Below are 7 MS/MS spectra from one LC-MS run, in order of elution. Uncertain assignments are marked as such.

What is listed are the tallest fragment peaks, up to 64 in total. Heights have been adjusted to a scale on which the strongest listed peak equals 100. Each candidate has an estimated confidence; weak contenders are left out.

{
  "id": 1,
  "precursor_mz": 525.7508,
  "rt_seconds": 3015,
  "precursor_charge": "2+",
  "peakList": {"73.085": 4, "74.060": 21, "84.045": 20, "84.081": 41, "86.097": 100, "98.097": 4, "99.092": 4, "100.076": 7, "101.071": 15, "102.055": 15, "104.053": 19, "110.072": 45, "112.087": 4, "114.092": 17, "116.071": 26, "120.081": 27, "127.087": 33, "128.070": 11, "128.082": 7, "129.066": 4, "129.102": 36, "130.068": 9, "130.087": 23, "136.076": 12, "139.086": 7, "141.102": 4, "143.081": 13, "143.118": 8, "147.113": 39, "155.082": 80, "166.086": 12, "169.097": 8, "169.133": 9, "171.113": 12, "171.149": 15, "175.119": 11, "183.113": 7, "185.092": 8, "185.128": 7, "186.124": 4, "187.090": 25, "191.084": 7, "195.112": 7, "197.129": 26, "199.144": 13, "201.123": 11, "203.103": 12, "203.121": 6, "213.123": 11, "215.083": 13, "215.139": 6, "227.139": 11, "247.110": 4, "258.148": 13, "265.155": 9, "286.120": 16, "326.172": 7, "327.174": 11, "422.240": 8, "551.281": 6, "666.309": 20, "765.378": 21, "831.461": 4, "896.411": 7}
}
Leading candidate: (+26.02)-AGMVDEFQK, high, 85%
Interpreted peaks: 84.045 (imm E-H2O), 84.081 (imm K-NH3), 101.071 (imm Q), 102.055 (imm E), 104.053 (imm M), 120.081 (imm F), 127.087 (a2), 129.102 (y1-H2O), 130.087 (y1-NH3), 147.113 (y1), 155.082 (b2), 258.148 (y2-NH3), 286.120 (b3), 422.240 (y3), 551.281 (y4), 666.309 (y5), 765.378 (y6), 896.411 (y7)

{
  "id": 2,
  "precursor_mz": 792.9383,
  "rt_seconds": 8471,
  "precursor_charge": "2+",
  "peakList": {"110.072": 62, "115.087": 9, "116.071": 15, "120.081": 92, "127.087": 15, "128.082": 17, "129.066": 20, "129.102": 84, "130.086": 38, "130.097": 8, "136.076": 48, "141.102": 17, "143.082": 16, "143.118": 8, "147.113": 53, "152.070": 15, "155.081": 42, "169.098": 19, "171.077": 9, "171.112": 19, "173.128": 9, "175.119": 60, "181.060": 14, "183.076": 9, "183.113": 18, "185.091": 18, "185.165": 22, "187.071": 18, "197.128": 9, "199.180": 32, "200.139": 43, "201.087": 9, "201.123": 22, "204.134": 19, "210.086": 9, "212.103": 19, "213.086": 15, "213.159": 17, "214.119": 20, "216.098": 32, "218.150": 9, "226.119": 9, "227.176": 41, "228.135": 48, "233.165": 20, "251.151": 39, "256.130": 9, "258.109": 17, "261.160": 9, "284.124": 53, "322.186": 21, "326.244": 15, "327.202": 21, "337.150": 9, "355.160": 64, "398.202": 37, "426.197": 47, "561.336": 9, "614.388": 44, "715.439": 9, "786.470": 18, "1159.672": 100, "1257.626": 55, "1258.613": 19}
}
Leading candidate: PGEAAPYLATPSGLLK, very high, 99%
Interpreted peaks: 127.087 (a2), 129.102 (y1-H2O), 130.086 (y1-NH3), 136.076 (imm Y), 147.113 (y1), 155.081 (b2), 256.130 (a3), 258.109 (internal-GEA), 284.124 (b3), 337.150 (b4-H2O), 355.160 (b4), 398.202 (a5), 426.197 (b5), 614.388 (y6), 715.439 (y7), 786.470 (y8), 1159.672 (y11)

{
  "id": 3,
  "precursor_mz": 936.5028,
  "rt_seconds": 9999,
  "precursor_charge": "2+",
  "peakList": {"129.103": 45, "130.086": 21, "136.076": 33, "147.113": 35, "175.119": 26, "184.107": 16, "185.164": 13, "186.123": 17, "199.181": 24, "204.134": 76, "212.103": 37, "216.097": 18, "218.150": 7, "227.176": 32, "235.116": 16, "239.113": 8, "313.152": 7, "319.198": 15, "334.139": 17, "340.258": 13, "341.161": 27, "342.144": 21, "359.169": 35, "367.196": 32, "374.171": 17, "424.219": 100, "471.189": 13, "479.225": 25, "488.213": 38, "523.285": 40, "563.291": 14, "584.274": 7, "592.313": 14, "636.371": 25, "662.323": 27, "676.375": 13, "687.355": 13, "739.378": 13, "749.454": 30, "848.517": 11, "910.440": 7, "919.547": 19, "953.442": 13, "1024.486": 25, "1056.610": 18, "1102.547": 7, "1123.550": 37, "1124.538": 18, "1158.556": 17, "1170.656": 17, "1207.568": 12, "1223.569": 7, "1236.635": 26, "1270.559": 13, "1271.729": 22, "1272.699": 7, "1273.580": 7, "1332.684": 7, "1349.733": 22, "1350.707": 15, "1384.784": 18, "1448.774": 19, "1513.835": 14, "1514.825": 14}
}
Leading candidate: NPFELTNHAVLLVGYGK, very high, 99%
Interpreted peaks: 129.103 (y1-H2O), 130.086 (y1-NH3), 136.076 (imm Y), 147.113 (y1), 184.107 (a2), 186.123 (y2-H2O), 199.181 (internal-LL-CO), 204.134 (y2), 212.103 (b2), 216.097 (internal-TN), 227.176 (internal-LL), 341.161 (b3-H2O), 342.144 (b3-NH3), 359.169 (b3), 367.196 (y3), 374.171 (internal-PFE), 424.219 (y4), 471.189 (b4-NH3), 488.213 (b4), 523.285 (y5), 584.274 (b5-NH3), 636.371 (y6), 749.454 (y7), 848.517 (y8), 919.547 (y9), 953.442 (b8), 1024.486 (b9), 1056.610 (y10), 1123.550 (b10), 1170.656 (y11), 1236.635 (b11), 1271.729 (y12), 1332.684 (b12-NH3), 1349.733 (b12), 1384.784 (y13), 1448.774 (b13), 1513.835 (y14), 1514.825 (y14 isotope)

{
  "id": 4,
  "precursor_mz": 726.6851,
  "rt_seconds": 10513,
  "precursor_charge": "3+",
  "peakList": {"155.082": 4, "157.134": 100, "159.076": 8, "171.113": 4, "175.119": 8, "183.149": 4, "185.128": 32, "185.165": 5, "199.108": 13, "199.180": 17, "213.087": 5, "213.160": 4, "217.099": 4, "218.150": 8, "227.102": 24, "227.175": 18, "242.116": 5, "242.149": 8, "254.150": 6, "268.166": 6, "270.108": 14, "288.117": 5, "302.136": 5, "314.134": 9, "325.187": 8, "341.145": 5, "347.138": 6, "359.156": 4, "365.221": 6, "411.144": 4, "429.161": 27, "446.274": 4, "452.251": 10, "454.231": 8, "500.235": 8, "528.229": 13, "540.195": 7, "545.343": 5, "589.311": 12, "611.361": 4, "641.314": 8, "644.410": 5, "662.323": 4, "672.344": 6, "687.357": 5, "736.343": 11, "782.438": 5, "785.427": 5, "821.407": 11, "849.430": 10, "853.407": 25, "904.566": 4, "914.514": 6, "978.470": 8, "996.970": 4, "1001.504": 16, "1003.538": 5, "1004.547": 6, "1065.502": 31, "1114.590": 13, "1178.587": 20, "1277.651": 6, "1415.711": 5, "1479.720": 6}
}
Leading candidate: AIGTEPESDVLSEIM(+15.99)HSFAK at M+1, very high, 99%
Interpreted peaks: 157.134 (a2), 159.076 (internal-GT), 171.113 (internal-IG), 185.128 (b2), 185.165 (internal-VL-CO), 199.108 (internal-EP-CO), 213.160 (internal-VL), 218.150 (y2), 227.102 (internal-EP), 242.149 (b3), 270.108 (internal-GTE-H2O), 288.117 (internal-GTE), 302.136 (internal-SDV), 314.134 (internal-PES), 325.187 (b4-H2O), 365.221 (y3), 429.161 (internal-PESD), 452.251 (y4), 454.231 (b5-H2O), 528.229 (internal-PESDV), 589.311 (y5), 641.314 (internal-PESDVL), 672.344 (y6-CH4SO), 736.343 (y6), 785.427 (y7-CH4SO), 821.407 (y15-CH4SO++), 849.430 (y7), 853.407 (y15++), 978.470 (y8), 996.970 (y18++), 1001.504 (y9-CH4SO), 1065.502 (y9), 1114.590 (y10-CH4SO), 1178.587 (y10), 1277.651 (y11), 1415.711 (y13-CH4SO), 1479.720 (y13)

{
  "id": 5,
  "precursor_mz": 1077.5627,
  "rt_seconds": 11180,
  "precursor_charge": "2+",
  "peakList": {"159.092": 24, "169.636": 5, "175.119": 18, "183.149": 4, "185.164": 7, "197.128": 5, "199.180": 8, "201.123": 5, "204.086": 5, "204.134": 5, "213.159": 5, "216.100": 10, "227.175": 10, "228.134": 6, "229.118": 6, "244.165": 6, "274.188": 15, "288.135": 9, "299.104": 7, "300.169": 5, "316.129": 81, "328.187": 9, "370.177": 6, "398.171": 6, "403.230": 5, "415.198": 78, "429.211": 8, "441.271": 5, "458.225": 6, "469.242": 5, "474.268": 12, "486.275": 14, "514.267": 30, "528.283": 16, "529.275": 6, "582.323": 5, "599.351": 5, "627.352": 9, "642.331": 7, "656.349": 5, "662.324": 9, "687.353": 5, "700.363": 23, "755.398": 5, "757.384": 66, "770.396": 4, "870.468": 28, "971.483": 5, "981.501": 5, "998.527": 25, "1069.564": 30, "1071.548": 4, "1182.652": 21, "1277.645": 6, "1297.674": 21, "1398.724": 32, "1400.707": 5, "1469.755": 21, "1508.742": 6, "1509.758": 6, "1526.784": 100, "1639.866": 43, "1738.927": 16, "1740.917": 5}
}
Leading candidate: WEVVIGATDLAQLGPEAEVR at M+1, very high, 99%
Interpreted peaks: 159.092 (imm W), 175.119 (y1), 185.164 (internal-VI-CO), 201.123 (internal-EV-CO), 213.159 (internal-VI), 229.118 (internal-EV), 274.188 (y2), 288.135 (a2), 316.129 (b2), 328.187 (internal-EVV), 403.230 (y3), 415.198 (b3), 441.271 (internal-EVVI), 474.268 (y4), 486.275 (a4), 514.267 (b4), 599.351 (a5), 627.352 (b5), 700.363 (y6), 757.384 (y7), 870.468 (y8), 971.483 (b9), 981.501 (y9-NH3), 998.527 (y9), 1069.564 (y10), 1182.652 (y11), 1297.674 (y12), 1398.724 (y13), 1469.755 (y14), 1509.758 (y15-NH3), 1526.784 (y15), 1639.866 (y16), 1738.927 (y17)

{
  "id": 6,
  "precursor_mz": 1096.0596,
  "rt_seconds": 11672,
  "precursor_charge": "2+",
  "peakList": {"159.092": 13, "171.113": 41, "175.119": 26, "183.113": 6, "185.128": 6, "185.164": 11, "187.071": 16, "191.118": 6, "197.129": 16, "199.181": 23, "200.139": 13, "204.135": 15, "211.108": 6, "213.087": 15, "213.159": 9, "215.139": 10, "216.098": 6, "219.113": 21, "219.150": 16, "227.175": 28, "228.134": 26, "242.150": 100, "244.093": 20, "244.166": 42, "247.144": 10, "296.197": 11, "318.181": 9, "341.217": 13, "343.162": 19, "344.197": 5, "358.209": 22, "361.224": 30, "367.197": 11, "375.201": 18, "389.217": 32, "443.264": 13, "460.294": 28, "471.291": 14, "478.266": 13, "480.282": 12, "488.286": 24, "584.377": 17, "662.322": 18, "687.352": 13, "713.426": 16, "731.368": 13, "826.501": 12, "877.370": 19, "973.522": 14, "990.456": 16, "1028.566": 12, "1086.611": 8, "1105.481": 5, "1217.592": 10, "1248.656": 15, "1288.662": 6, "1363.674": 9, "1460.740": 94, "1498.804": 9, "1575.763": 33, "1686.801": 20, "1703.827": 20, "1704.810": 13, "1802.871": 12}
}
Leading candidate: GLAFVQDPDGYW(+15.99)IEILNPK, high, 90%
Interpreted peaks: 159.092 (imm W), 171.113 (b2), 185.128 (internal-LA), 191.118 (internal-AF-CO), 199.181 (internal-IL-CO), 200.139 (internal-VQ-CO), 213.087 (internal-DP), 216.098 (internal-QD-CO), 219.113 (internal-AF), 219.150 (internal-FV-CO), 227.175 (internal-IL), 228.134 (internal-VQ), 242.150 (b3), 244.093 (internal-QD), 244.166 (y2), 247.144 (internal-FV), 318.181 (internal-AFV), 341.217 (internal-ILN), 343.162 (internal-VQD), 358.209 (y3), 361.224 (a4), 375.201 (internal-FVQ), 389.217 (b4), 460.294 (a5), 471.291 (y4), 488.286 (b5), 584.377 (y5), 713.426 (y6), 731.368 (b7), 826.501 (y7), 1028.566 (y8), 1248.656 (y10), 1363.674 (y11), 1460.740 (y12), 1575.763 (y13), 1686.801 (y14-NH3), 1703.827 (y14), 1802.871 (y15)

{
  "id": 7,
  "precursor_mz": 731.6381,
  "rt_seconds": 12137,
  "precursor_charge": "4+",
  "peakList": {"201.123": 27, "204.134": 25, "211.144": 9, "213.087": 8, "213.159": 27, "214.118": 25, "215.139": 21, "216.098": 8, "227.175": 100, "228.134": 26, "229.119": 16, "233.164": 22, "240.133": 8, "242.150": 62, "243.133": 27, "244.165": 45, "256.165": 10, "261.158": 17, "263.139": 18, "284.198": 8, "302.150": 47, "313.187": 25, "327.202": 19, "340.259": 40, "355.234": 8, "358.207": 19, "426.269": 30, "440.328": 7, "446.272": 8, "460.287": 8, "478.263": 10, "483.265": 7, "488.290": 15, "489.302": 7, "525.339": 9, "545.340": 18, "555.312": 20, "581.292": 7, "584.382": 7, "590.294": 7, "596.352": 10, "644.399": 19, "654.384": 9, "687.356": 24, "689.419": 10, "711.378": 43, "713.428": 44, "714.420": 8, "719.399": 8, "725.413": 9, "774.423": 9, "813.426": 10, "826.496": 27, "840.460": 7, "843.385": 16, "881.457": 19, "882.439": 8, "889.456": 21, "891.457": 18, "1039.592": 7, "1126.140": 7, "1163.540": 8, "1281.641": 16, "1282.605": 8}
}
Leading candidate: LPADVSPLNYGLC(+57.02)LKPDLIDFTFEGK at M+1, low, 55%
Interpreted peaks: 204.134 (y2), 211.144 (b2), 478.263 (b5-H2O), 581.292 (y5), 843.385 (y7), 889.456 (y15-H2O++), 1281.641 (y11)

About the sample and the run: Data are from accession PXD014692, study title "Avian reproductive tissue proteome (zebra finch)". The sample under study is from Taeniopygia guttata. Gonads dounced in RIPA buffer, 150 µg protein run on NuPAGE gel, 4 molecular-weight fractions per sample, in-gel trypsin digestion, StageTip desalting; EASY-nLC 1200 C18 215-min gradient, Q Exactive HF Top20 DDA, MaxQuant LFQ. The sample: run type: fraction series; extract: RIPA buffer protein extract, SDS-PAGE in-gel tryptic digest. Peptides were generated by digestion with trypsin. The fragments were produced by HCD.